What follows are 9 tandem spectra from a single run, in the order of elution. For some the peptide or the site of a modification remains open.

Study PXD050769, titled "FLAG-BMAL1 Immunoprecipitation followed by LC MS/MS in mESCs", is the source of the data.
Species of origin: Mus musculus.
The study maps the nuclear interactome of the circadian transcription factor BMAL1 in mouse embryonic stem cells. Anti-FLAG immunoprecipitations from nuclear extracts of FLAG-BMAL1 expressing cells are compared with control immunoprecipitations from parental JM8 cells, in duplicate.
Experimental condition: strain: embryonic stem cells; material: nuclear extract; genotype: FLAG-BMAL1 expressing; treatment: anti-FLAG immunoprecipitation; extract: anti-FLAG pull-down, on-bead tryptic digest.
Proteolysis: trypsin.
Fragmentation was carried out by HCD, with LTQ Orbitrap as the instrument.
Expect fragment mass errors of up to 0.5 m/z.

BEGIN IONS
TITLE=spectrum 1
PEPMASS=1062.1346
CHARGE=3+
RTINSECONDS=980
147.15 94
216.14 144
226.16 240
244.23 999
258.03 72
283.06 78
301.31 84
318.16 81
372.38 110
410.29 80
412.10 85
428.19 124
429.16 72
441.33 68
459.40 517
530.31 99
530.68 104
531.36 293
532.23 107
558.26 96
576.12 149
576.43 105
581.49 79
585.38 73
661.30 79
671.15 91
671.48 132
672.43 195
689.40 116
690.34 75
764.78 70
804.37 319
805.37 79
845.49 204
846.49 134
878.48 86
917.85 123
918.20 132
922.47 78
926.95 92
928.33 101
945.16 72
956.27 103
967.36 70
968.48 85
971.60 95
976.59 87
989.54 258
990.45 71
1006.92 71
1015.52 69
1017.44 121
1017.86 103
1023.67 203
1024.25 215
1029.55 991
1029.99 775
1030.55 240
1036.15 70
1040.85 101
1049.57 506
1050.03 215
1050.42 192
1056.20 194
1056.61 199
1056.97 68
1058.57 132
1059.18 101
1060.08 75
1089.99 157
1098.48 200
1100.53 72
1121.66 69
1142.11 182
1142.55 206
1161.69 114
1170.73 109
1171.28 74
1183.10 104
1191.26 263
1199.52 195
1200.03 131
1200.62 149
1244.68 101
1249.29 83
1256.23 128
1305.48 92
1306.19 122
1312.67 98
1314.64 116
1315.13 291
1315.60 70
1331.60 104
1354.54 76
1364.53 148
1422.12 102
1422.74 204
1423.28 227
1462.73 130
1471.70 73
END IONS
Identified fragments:
147.15: y1 +K
244.23: y2 +P
372.38: y3 +K
459.40: y4 +S
671.48: y6 +PD
845.49: y8 +SS
1050.03: y19^2
1098.48: y20^2 +P
1191.26: y22^2 +GK
689.40: b7
804.37: b8 +D
989.54: b10 +GK
1244.68: b13 +PSA
1331.60: b14 +S
1170.73: b22^2
1306.19: b25^2 +SSP
226.16: y2-H2O
441.33: y4-H2O
878.48: y16-H3PO4^2
1049.57: y20-H3PO4^2
1142.11: y22-H3PO4^2
1256.23: y24-H3PO4^2
558.26: b6-H2O
1121.66: b22-H3PO4^2
1161.69: b22-H2O^2
1354.54: b26-H2O^2
1422.12: b28-H3PO4^2
661.30: a7
1058.57: a11
672.43: y12^2 or b7-NH3
956.27: b19-H3PO4^2 or y26^3
1314.64: b14-NH3 or b26-H3PO4^2
1029.55: precursor-H3PO4^3
1056.20: precursor-H2O^3
805.37: b8+i
846.49: y8+i
990.45: b10+i
Putative peptide: SGSSQELDGKPSASPQERS(+79.97)ESDSSPDSKPK
Confidence in the match: tentative
Could also be: SGSSQELDGKPSASPQERSES(+79.97)DSSPDSKPK, speculative; SGSSQELDGKPSAS(+79.97)PQERSESDSSPDSKPK, speculative
Protein's organism: Mus musculus

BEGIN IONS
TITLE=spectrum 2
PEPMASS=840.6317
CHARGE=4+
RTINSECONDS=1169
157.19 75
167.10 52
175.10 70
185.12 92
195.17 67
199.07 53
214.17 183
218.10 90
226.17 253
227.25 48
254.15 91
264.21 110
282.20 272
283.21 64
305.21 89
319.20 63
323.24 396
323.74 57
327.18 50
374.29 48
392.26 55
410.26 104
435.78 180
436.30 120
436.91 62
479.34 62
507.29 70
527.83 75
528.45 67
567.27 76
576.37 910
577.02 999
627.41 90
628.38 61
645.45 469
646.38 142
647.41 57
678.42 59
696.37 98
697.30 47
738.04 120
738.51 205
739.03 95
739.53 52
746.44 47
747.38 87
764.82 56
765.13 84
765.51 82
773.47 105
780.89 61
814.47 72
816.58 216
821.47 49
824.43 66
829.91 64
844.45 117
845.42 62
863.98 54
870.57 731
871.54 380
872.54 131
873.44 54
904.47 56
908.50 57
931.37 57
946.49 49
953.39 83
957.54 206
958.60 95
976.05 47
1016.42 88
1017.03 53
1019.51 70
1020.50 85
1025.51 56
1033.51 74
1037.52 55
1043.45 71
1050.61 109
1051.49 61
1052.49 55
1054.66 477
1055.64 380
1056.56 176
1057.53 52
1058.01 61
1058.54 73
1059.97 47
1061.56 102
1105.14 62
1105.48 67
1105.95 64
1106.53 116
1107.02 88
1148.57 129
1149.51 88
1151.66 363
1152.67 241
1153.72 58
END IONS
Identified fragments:
175.10: y1 +R
319.20: y3 +GS
645.45: y6 +PTK
323.24: y6^2
773.47: y7 +Q
870.57: y8 +P
435.78: y8^2
957.54: y9 +S
479.34: y9^2
1054.66: y10 +P
527.83: y10^2
1151.66: y11 +P
576.37: y11^2
1106.53: y21^2
218.10: b2 +GC(+57.02)
305.21: b3 +S
627.41: b6 +PPK
1020.50: b9 +S(+79.97)PE
1148.57: b10 +K
829.91: b15^2
157.19: y1-H2O
696.37: b7-H3PO4
1050.61: b10-H3PO4
824.43: b16-H3PO4^2
976.05: b19-H3PO4^2
816.58: precursor-H3PO4^4
646.38: y6+i
697.30: b7-H3PO4+i
871.54: y8+i
958.60: y9+i
1051.49: b10-H3PO4+i
1055.64: y10+i
1149.51: b10+i
1152.67: y11+i
Putative peptide: GC(+57.02)SPPKS(+79.97)PEKPPQSTSSESC(+57.02)PPSPQPTKGSR
Confidence in the match: fair
Could also be: GC(+57.02)S(+79.97)PPKSPEKPPQSTSSESC(+57.02)PPSPQPTKGSR, speculative

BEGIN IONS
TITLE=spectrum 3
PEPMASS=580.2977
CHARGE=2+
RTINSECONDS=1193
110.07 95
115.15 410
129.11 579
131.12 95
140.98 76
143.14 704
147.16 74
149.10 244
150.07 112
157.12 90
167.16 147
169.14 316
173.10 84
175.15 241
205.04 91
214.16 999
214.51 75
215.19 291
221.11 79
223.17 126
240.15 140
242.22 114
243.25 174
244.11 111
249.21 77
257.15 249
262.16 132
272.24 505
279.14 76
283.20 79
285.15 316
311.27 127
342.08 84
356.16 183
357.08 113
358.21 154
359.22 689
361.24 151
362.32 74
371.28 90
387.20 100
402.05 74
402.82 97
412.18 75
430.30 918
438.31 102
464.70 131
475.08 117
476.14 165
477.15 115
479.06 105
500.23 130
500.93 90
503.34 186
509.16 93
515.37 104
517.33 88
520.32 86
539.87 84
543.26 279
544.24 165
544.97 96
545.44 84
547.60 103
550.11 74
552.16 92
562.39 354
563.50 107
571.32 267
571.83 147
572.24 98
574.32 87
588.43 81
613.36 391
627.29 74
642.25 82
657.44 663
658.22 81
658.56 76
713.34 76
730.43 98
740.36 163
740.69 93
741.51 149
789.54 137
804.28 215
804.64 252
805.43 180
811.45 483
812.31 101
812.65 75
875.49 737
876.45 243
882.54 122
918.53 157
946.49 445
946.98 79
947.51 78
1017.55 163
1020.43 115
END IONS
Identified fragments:
175.15: y1 +R
272.24: y2 +P
359.22: y3 +S
430.30: y4 +A
543.26: y5 +L
657.44: y6 +N
402.82: y7^2 +M(+15.99)
875.49: y8 +A
438.31: y8^2
946.49: y9 +A
1017.55: y10 +A
544.97: y11^2 +A
143.14: b2 +AA
214.16: b3 +A
285.15: b4 +A
356.16: b5 +A
503.34: b6 +M(+15.99)
730.43: b8 +NL
157.12: y1-H2O
412.18: y4-H2O
713.34: b8-NH3
115.15: a2
257.15: a4
571.32: precursor-H2O^2
876.45: y8+i
Putative peptide: AAAAAM(+15.99)NLASPR
Confidence in the match: firm
Calculated mass: 1158.5815 Da | Protein's organism: Mus musculus

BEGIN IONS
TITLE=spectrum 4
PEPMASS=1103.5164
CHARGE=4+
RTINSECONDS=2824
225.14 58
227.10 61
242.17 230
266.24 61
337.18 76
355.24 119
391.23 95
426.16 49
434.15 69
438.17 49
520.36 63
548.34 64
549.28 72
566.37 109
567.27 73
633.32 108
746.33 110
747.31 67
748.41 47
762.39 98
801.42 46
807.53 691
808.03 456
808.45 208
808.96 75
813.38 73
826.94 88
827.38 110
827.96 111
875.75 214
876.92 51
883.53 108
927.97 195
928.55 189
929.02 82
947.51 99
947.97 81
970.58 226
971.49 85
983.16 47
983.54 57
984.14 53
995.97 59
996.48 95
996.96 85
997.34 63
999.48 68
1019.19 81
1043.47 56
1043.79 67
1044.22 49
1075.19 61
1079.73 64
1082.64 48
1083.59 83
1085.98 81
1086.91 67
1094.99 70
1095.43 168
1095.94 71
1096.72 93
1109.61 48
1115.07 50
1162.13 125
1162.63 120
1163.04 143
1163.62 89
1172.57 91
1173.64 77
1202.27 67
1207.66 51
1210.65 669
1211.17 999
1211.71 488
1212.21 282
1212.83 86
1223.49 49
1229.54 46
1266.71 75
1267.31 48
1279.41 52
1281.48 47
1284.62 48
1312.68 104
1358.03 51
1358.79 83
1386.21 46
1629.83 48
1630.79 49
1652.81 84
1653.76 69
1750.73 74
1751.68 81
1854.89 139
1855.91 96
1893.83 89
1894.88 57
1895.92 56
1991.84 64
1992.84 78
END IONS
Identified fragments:
391.23: y3 +SER
520.36: y4 +E
633.32: y5 +L
746.33: y6 +L
883.53: y7 +H
970.58: y8 +S
1083.59: y9 +I
1312.68: y11 +TQ
1629.83: y14 +TSE
1854.89: y16 +PQ
927.97: y16^2
1162.13: y21^2
1210.65: y22^2 +P
807.53: y22^3
242.17: b2 +LQ
1991.84: b17
1279.41: b23^2
225.14: b2-NH3
1893.83: b17-H3PO4
995.97: b18-H3PO4^2
947.51: b9-H3PO4 or b17-H3PO4^2
747.31: y6+i
971.49: y8+i
1630.79: y14+i
1855.91: y16+i
1894.88: b17-H3PO4+i
1992.84: b17+i
Putative peptide: LQPEQGS(+79.97)PKKC(+57.02)EAEEAEPPAATQPQTSETQISHLLESER
Confidence in the match: fair

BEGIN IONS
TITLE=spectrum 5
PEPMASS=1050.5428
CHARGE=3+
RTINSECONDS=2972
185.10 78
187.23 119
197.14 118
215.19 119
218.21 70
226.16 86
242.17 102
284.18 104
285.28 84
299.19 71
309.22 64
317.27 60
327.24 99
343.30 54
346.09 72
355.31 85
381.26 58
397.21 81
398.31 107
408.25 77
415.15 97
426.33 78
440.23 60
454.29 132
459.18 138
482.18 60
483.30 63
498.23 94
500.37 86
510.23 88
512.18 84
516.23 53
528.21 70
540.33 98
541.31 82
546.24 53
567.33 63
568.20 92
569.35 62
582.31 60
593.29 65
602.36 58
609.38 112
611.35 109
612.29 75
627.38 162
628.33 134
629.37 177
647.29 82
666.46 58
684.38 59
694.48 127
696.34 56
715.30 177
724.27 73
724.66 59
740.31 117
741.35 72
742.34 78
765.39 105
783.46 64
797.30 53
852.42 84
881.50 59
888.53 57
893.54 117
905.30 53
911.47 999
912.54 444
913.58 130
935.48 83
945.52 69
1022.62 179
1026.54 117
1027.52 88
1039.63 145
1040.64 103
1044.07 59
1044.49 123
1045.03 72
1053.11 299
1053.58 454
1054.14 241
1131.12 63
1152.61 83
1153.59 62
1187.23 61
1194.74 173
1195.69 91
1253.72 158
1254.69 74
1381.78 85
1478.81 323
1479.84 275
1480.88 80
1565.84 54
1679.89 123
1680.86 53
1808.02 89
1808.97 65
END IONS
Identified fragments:
218.21: y2 +AK
317.27: y3 +V
454.29: y4 +H
541.31: y5 +S
628.33: y6 +S
715.30: y7 +S
911.47: y9 +PV
1039.63: y10 +Q
1152.61: y11 +L
1253.72: y12 +T
627.38: y12^2
1381.78: y13 +Q
1478.81: y14 +P
1565.84: y15 +S
1679.89: y17 +GG
1808.02: y19 +GA
1053.11: y22^2 +PSL
1131.12: y24^2 +GV
215.19: b2 +LT
459.18: b4 +ED
546.24: b5 +S
647.29: b6 +T
888.53: b8 +LQ
945.52: b9 +G
1044.49: b10 +V
299.19: y3-H2O
611.35: y6-NH3
893.54: y9-H2O
1022.62: y10-NH3
197.14: b2-H2O
528.21: b5-H2O
629.37: b6-H2O
742.34: b7-H2O
1026.54: b10-H2O
187.23: a2
912.54: y9+i
1040.64: y10+i
1153.59: y11+i
1254.69: y12+i
1479.84: y14+i
1680.86: y17+i
1808.97: y19+i
Putative peptide: LTEDSTLQGVPSLGAGGSPQTLQPVSSSHVAK selected as M+1
Confidence in the match: firm
Calculated mass: 3147.6048 Da | Protein's organism: Mus musculus

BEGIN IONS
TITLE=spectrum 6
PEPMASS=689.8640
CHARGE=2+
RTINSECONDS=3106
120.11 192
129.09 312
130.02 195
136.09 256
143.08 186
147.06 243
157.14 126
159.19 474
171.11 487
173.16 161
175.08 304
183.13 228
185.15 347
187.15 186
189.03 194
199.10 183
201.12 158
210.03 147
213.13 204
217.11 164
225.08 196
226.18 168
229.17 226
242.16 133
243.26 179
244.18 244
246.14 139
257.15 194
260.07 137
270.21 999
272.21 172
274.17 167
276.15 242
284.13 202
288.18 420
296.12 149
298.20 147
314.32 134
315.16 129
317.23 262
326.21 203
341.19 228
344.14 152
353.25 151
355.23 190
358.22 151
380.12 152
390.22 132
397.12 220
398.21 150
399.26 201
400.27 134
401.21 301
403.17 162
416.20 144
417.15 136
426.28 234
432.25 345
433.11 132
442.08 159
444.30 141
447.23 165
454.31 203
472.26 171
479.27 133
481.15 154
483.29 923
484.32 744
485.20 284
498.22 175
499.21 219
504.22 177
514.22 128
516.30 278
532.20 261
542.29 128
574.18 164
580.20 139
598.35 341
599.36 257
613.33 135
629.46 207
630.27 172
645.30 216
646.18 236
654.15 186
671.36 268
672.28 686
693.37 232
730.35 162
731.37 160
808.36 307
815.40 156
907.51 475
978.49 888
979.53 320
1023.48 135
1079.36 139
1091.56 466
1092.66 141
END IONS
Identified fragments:
147.06: y1 +K
317.23: y3 +GI
432.25: y4 +N(+0.98)
693.37: y6 +NF
808.36: y7 +D
907.51: y8 +V
978.49: y9 +A
1091.56: y10 +L
189.03: b2 +ST
288.18: b3 +V
401.21: b4 +L
472.26: b5 +A
129.09: y1-H2O
242.16: y2-H2O
171.11: b2-H2O
270.21: b3-H2O
454.31: b5-H2O
444.30: a5
260.07: a3 or y2
120.11: imm. F
433.11: y4+i
979.53: y9+i
1092.66: y10+i
Putative peptide: STVLAVDNFN(+0.98)GIK
Confidence in the match: firm
Calculated mass: 1377.7140 Da

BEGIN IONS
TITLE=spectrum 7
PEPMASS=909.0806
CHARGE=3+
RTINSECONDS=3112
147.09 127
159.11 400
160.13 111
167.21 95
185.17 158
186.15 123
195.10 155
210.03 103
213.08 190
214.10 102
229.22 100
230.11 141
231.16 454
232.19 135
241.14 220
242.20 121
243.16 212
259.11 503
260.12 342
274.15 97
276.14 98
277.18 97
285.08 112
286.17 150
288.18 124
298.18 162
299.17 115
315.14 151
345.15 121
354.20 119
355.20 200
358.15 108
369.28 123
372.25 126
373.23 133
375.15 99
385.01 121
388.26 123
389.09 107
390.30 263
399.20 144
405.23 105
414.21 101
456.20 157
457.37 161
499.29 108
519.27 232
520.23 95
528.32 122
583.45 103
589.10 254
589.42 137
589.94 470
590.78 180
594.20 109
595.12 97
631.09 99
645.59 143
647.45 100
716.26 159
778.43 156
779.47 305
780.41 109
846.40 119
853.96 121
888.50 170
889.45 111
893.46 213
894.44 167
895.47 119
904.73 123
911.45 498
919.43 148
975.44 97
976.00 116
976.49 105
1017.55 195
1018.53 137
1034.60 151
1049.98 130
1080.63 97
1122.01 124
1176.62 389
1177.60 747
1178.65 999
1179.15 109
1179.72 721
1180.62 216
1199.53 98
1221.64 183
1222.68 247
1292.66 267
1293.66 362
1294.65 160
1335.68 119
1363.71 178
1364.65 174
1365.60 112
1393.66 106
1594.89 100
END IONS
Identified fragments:
390.30: y3 +QSR
519.27: y4 +E
647.45: y5 +K
778.43: y6 +M
893.46: y7 +D
1176.62: y10 +PSV
1177.60: y21^2
259.11: b2 +EE
372.25: b3 +L
1363.71: b12
373.23: y3-NH3
241.14: b2-H2O
354.20: b3-H2O
231.16: a2
520.23: y4+i
1364.65: b12+i
Putative peptide: EELN(+0.98)GSFLNQTEADPSVDMKEQSR
Confidence in the match: fair
Could also be: EELNGSFLN(+0.98)QTEADPSVDMKEQSR, speculative; EELNGSFLNQTEADPSVDMKEQ(+0.98)SR, speculative

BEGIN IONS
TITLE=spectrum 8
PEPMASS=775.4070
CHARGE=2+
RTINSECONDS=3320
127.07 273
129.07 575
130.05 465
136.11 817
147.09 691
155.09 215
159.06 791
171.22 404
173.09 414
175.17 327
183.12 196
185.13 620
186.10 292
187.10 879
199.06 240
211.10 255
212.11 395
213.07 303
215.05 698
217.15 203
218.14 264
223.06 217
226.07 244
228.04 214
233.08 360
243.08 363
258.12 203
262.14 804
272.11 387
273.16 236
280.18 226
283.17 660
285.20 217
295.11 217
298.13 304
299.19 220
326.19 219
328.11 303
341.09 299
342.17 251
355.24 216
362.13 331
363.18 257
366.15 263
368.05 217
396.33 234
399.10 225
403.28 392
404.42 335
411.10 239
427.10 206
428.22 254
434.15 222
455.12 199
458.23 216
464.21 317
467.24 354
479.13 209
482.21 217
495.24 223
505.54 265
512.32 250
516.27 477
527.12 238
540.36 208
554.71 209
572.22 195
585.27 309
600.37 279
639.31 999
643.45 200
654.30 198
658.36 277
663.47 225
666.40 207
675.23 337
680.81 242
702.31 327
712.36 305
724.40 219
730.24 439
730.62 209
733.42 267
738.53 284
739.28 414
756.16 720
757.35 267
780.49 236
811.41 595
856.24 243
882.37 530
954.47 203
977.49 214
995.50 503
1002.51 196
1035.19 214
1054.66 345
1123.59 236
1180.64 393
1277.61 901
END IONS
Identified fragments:
175.17: y1 +R
262.14: y2 +S
724.40: y6
811.41: y7 +S
882.37: y8 +A
995.50: y9 +L
1123.59: y11 +GA
1180.64: y12 +G
1277.61: y13 +P
639.31: y13^2
171.22: b2 +VA
272.11: b3 +T
738.53: b9
977.49: y9-H2O
Putative peptide: VATPGGALASISFDSR selected as M+1
Confidence in the match: firm
Calculated mass: 1547.7944 Da | Protein's organism: Mus musculus

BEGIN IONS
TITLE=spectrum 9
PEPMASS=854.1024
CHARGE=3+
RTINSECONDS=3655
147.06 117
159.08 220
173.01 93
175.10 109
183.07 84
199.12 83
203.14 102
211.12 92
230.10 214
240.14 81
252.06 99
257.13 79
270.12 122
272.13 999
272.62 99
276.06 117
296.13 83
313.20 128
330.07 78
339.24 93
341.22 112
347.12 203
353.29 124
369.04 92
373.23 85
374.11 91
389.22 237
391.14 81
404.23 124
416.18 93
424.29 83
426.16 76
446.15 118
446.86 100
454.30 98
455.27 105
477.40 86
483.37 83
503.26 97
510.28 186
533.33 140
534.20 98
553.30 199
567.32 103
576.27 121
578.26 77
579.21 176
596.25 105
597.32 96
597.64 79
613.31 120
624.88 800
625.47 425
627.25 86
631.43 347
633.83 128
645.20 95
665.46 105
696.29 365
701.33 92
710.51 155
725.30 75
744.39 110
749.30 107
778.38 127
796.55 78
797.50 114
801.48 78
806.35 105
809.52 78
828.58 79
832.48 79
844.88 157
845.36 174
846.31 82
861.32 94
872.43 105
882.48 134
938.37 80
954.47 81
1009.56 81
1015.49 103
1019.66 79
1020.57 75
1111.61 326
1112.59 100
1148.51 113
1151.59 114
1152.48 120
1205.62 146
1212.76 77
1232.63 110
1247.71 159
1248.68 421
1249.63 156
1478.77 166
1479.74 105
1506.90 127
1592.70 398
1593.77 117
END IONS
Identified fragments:
175.10: y1 +R
533.33: y5
696.29: y6 +Y
882.48: y8 +AN(+0.98)
477.40: y9^2 +A
1151.59: y11 +PT
1248.68: y12 +P
624.88: y12^2
199.12: b2 +TP
270.12: b3 +A
341.22: b4 +A
454.30: b5 +L
596.25: b7 +AA
796.55: b9 +LS
1506.90: b17
597.64: b14-H2O^2
1249.63: y12+i
Putative peptide: TPAALAALSLTGSGTPPTAAN(+0.98)YPSSSR
Confidence in the match: good
Calculated mass: 2559.2817 Da | Protein's organism: Mus musculus